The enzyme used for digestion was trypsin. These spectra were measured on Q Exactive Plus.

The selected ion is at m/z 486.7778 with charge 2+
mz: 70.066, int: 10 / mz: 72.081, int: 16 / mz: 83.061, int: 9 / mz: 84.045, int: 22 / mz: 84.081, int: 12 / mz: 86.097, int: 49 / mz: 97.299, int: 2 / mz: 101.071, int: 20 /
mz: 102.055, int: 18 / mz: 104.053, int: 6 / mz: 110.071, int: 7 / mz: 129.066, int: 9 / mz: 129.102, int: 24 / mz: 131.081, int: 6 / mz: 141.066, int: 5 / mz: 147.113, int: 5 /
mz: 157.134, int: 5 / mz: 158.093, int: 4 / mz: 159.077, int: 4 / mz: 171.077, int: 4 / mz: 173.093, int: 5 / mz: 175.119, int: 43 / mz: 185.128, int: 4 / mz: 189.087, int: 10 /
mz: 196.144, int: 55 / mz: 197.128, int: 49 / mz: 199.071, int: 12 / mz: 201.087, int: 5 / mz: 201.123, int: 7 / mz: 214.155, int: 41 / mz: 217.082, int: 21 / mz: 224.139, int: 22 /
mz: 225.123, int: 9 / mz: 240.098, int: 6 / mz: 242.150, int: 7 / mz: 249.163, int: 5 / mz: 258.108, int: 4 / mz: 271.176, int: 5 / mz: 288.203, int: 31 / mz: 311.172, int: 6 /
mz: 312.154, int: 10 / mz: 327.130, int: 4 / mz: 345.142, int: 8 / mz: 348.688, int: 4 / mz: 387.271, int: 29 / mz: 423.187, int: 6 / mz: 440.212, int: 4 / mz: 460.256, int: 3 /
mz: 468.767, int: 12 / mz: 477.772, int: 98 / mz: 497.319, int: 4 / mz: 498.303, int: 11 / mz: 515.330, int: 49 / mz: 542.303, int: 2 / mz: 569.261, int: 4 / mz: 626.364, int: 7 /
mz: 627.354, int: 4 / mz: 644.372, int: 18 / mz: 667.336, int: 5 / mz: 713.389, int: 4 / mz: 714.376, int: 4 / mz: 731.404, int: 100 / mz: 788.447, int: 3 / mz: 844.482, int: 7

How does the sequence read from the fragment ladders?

Precursor (2+) at m/z 486.7778: neutral mass 971.541 Da.

Reading from the C-terminal end, the y series starts at water plus a proton (19.018):
y1 175.119: +156.101 = R
y2 288.203: +113.084 = L/I
y3 387.271: +99.068 = V
y4 515.330: +128.059 = Q
y5 644.372: +129.042 = E
y6 731.404: +87.032 = S
y7 844.482: +113.078 = L/I
Going from the last y ion to the whole peptide (MH+): 128.07 = Q

QLSEQVLR, calculated mass 971.540 Da, is the peptide that was matched. The masses do not tell L from I, so that choice is not read from the ladders.

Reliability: firm
Ions assigned:
- 731.404: y6
- 477.772: prec-H2O 2+
- 515.330: y4
- 86.097: immonium L/I
- 175.119: y1
- 214.155: a2
- 288.203: y2
- 387.271: y3
- 84.045: immonium E-H2O
- 224.139: b2-H2O
- 217.082: internal SE
- 101.071: a1
- 644.372: y5
- 102.055: immonium E
- 72.081: immonium V
- 199.071: internal SE-H2O
- 498.303: y4-NH3
- 312.154: b3-NH3
- 189.087: internal SE-CO
- 225.123: b2-NH3
- 345.142: internal SEQ
- 201.123: internal LS
- 844.482: y7
- 242.150: b2
- 626.364: y5-H2O
- 311.172: b3-H2O
- 240.098: internal EQ-H2O
- 271.176: y2-NH3
- 667.336: b6-H2O
- 440.212: b4-H2O
- 713.389: y6-H2O
- 258.108: internal EQ
- 714.376: y6-NH3
- 497.319: y4-H2O
- 569.261: b5-NH3
- 158.093: y1-NH3
- 327.130: internal SEQ-H2O